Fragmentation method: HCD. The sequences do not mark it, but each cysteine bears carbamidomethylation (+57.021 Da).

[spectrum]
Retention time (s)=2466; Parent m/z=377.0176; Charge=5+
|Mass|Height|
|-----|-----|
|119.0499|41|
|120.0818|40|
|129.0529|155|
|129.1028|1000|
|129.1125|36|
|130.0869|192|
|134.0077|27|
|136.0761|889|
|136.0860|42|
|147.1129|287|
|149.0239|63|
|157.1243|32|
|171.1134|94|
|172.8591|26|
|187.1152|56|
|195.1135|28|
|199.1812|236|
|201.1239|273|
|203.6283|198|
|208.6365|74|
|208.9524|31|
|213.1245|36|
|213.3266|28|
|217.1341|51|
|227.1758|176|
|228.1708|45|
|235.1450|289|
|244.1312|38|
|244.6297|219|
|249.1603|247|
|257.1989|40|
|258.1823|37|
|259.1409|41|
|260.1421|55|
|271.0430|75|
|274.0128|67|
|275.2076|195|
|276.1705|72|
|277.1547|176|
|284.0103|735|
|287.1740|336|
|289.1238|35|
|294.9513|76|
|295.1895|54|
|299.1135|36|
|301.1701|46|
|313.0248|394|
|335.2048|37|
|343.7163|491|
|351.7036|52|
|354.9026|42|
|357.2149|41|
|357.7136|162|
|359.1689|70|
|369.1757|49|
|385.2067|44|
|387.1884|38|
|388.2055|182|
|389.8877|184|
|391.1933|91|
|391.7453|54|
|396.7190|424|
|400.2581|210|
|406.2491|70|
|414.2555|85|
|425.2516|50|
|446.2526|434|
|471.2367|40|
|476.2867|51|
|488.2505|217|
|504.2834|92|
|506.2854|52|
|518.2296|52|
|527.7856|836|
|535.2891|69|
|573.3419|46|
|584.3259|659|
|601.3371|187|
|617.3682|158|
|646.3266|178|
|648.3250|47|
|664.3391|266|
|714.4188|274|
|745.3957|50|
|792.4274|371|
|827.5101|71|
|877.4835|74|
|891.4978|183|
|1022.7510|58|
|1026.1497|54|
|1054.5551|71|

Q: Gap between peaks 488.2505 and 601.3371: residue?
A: The gap equals 113.0866 and corresponds to leucine or isoleucine (L/I), which has a residue mass of 113.0841.

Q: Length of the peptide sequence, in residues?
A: 15 residues.

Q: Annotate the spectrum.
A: Imm-F at 120.0818 | y(1)-H2O at 129.1028 | y(1)-NH3 at 130.0869 | Imm-Y at 136.0761 | y(3)+++ at 136.0860 | y(1) at 147.1129 | b(3)++ at 187.1152 | y(3)-NH3++ at 195.1135 | int II-CO at 199.1812 | y(3)++ at 203.6283 | a(2) at 217.1341 | int II at 227.1758 | int VK at 228.1708 | int KD at 244.1312 | b(4)++ at 244.6297 | int LY-CO at 249.1603 | y(2)-H2O at 257.1989 | y(2)-NH3 at 258.1823 | y(4)-H2O++ at 259.1409 | int MK at 260.1421 | y(2) at 275.2076 | int FK at 276.1705 | int LY at 277.1547 | b(5)++ at 301.1701 | int KDI at 357.2149 | b(6)++ at 357.7136 | int KEE-H2O at 369.1757 | int KEE at 387.1884 | y(6)-NH3++ at 388.2055 | y(9)+++ at 389.8877 | y(6)++ at 396.7190 | y(3) at 406.2491 | b(7)++ at 414.2555 | y(7)++ at 446.2526 | b(4) at 488.2505 | int FKDI at 504.2834 | int KEEM at 518.2296 | y(8)++ at 527.7856 | y(4) at 535.2891 | a(5) at 573.3419 | y(9)++ at 584.3259 | b(5) at 601.3371 | y(5)-H2O at 646.3266 | y(5) at 664.3391 | b(6) at 714.4188 | y(6) at 792.4274 | b(7) at 827.5101 | y(7) at 891.4978 | y(8) at 1054.5551

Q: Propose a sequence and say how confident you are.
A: PFKDIILYVKEEMKK
Confidence: very strong
Other contenders: none found

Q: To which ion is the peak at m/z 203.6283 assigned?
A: m/z 203.6283 represents y(3)++, namely the last 3 residues (MKK), charge 2+.

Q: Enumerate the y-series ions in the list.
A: y1, y2, y3, y4, y5, y6, y7, y8 and y9.

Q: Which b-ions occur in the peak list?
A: b3, b4, b5, b6 and b7.